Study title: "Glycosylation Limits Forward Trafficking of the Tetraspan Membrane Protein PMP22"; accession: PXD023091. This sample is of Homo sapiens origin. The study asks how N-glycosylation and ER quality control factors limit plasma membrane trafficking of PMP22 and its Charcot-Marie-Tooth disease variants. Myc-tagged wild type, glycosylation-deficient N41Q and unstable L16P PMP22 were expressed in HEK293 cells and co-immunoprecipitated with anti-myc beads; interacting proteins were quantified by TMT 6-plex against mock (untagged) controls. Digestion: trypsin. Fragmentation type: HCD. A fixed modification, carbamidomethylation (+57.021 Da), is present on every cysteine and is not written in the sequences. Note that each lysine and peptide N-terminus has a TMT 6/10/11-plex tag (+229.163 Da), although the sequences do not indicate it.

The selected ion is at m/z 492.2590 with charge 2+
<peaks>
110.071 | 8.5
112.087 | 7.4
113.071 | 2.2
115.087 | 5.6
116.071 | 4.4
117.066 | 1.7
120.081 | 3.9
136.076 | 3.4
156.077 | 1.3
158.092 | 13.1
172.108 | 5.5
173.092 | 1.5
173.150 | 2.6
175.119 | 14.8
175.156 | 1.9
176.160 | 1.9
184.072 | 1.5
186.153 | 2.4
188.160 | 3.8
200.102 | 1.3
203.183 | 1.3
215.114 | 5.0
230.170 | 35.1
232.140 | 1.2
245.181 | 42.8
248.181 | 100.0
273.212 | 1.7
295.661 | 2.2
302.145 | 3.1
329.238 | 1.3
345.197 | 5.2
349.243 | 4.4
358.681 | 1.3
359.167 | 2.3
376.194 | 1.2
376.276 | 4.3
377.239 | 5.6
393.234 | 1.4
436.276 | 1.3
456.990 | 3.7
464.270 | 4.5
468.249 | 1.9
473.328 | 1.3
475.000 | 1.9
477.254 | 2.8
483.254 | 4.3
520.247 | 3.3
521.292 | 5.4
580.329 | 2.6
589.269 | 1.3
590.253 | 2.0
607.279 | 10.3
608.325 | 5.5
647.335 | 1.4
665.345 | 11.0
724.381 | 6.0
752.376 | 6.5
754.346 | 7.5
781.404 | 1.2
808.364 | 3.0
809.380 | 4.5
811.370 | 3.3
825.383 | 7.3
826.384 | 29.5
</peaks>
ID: FSNSGSR (moderate, 80%); alternatively FSNSSGR (very low, 15%)
Observed mass: 982.503 Da
Matched peaks, taking the likeliest candidate: cleaved tag = 230.170 | y1 = 175.119 | y1-NH3 = 158.092 | b4 = 665.345 | y6 = 607.279 | Imm-R-NH3 = 112.087 | b1 = 377.239 | b2 = 464.270 | a1 = 349.243 | p-H2O²⁺ = 483.254 | Imm-F = 120.081 | y5 = 520.247 | y3-NH3 = 302.145 | y6-NH3 = 590.253 | b4-H2O = 647.335 | y6-H2O = 589.269 | a2 = 436.276